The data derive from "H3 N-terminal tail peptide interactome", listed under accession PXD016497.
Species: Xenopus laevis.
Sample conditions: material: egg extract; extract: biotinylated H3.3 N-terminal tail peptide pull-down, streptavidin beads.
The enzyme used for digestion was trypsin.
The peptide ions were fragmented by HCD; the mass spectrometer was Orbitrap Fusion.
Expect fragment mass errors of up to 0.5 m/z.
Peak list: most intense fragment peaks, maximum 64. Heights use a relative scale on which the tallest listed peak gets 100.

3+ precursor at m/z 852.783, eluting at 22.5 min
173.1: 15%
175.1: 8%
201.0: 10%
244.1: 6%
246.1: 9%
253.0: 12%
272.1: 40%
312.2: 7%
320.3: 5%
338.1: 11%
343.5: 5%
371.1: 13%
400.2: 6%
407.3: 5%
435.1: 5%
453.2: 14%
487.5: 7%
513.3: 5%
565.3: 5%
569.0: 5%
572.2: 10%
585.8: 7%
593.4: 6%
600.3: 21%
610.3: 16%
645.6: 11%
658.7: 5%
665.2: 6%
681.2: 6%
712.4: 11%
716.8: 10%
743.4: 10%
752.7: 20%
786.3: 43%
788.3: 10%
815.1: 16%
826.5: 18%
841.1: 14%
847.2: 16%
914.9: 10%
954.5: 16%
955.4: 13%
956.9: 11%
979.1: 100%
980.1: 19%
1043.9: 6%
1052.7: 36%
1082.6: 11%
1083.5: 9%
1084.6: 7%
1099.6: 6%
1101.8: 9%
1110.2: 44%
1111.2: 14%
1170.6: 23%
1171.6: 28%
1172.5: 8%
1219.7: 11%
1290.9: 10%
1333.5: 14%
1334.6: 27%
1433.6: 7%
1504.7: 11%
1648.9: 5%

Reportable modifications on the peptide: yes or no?
No modifications to list.

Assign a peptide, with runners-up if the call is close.
LSHDFPGEAAQIAHQKPRPTVEK 99%

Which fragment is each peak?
{"y7": 826.5, "y9": 1082.6, "y10": 1219.7, "y11": 1290.9, "y11++": 645.6, "y18++": 979.1, "y19++": 1052.7, "y20++": 1110.2, "y21+++": 786.3, "y22+++": 815.1, "b2": 201.0, "b3": 338.1, "b4": 453.2, "b5": 600.3, "b10++": 513.3, "b17++": 914.9, "y6-NH3": 712.4, "b3-H2O": 320.3, "a2": 173.1, "y10++ or b17+++": 610.3, "y8 or b9": 954.5, "parent-H2O+++": 847.2, "y9 M+1": 1083.5}

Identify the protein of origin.
Death-associated protein-like 1.L (dapl1.L, A3KMT2), residues 75 to 97; the same sequence is also encoded elsewhere (other genes: 1).